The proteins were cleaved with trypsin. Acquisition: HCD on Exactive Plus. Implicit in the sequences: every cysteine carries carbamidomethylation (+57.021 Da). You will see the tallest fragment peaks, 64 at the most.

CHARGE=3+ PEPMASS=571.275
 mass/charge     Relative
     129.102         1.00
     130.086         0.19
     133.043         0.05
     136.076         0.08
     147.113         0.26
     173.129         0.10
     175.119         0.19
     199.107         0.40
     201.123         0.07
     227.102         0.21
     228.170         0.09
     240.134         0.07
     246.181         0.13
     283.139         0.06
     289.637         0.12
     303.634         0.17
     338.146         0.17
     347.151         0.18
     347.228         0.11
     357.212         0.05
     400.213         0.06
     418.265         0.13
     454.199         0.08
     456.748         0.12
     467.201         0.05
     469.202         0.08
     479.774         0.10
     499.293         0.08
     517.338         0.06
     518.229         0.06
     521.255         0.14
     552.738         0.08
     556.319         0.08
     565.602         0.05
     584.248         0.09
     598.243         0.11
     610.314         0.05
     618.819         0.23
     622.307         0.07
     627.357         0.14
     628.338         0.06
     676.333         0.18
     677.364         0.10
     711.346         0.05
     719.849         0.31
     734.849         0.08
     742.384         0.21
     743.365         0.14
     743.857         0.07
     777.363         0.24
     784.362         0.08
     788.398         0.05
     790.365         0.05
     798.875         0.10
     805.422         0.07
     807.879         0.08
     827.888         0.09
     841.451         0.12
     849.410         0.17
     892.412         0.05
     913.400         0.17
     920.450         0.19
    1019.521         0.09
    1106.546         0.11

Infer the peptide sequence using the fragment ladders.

Precursor (3+) at m/z 571.275: neutral mass 1710.803 Da.

Beginning at water plus a proton (19.018), read the y ions from the C-terminus:
y1 147.113: +128.095 = K
y2 246.181: +99.068 = V
y3 347.228: +101.047 = T
y4 418.265: +71.037 = A
y5 517.338: +99.073 = V
y6 677.364: +160.026 = C(+57.02)
y7 805.422: +128.058 = Q
y8 920.450: +115.028 = D
y9 1019.521: +99.071 = V
y10 1106.546: +87.025 = S
The gap from the last y ion to the whole peptide (MH+) is 605.26, which corresponds to residues left unassigned

b series, read from the N-terminus, starting from a proton (1.007):
b2 227.102: +226.095 = possibly E + P (order not shown)
b? 469.202: +242.100 = possibly N + Q (order not shown)

The complement of y 1106.546 lies 137.07 from b 469.202: H

So far the sequence reads <226.095><242.100>HSVDQCVATVK, with masses in place of the unread parts.

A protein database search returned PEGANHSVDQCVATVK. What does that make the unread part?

226.095: PE, 226.095 by calculation
242.100: GAN, 242.102 by calculation
Peptide mass: 1710.800 Da (calculated).

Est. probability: 0.99
Ion assignments: y1-18 (129.10), y1-17 (130.09), imm. C(cam) (133.04), y1 (147.11), a2 (199.11), y4-17(2+) (201.12), b2 (227.10), y2-18 (228.17), y2 (246.18), b6(2+) (303.63), b7-18(2+) (338.15), b7(2+) (347.15), y3 (347.23), y4 (418.27), b9(2+) (454.20), b5 (469.20), y5 (517.34), b10(2+) (518.23), parent-17(3+) (565.60), b11(2+) (598.24), y11(2+) (622.31), y6 (677.36), y14-17(2+) (734.85), y14(2+) (743.37), y7-17 (788.40), y15-18(2+) (798.88), y7 (805.42), y15(2+) (807.88), y8 (920.45), y9 (1019.52), y10 (1106.55)